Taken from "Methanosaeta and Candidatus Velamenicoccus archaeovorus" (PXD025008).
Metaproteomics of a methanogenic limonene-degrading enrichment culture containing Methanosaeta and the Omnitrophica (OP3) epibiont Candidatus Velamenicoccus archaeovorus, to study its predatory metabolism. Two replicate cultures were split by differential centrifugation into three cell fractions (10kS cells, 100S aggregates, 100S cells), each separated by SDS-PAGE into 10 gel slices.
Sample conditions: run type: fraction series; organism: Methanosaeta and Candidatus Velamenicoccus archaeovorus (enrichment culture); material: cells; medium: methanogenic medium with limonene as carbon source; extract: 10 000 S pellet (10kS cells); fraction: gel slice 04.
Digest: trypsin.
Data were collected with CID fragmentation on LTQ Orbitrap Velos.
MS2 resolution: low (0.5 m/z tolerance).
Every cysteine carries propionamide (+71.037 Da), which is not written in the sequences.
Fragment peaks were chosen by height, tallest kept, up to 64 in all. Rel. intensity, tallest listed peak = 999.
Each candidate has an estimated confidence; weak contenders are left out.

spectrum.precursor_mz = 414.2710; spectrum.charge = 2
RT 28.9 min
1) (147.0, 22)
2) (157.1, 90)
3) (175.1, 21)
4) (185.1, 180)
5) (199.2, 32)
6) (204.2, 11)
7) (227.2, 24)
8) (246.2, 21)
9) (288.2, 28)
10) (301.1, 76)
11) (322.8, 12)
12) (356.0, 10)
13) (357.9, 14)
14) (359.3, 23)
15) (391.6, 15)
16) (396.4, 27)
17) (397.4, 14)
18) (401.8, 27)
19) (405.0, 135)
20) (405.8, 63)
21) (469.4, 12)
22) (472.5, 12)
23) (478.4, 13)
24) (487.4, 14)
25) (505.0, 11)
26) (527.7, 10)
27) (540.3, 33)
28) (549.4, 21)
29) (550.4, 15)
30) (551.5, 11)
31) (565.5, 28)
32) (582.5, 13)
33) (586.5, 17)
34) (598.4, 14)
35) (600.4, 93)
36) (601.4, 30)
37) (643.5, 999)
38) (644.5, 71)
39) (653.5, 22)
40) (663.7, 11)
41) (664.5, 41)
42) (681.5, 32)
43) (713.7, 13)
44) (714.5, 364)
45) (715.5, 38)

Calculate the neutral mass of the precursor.
It is 826.527 Da, since (m/z − 1.00728) × 2 gives that value.

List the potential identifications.
IAGNILVK
Match probability: 0.99

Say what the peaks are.
147.0 -> y1 | 157.1 -> a2 | 185.1 -> b2 | 246.2 -> y2 | 359.3 -> y3 | 405.0 -> precursor-H2O++ | 565.5 -> b6-NH3 | 643.5 -> y6 | 644.5 -> y6 isotope | 653.5 -> a7 | 664.5 -> b7-NH3 | 681.5 -> b7 | 714.5 -> y7 | 715.5 -> y7 isotope

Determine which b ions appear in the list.
b2 and b7.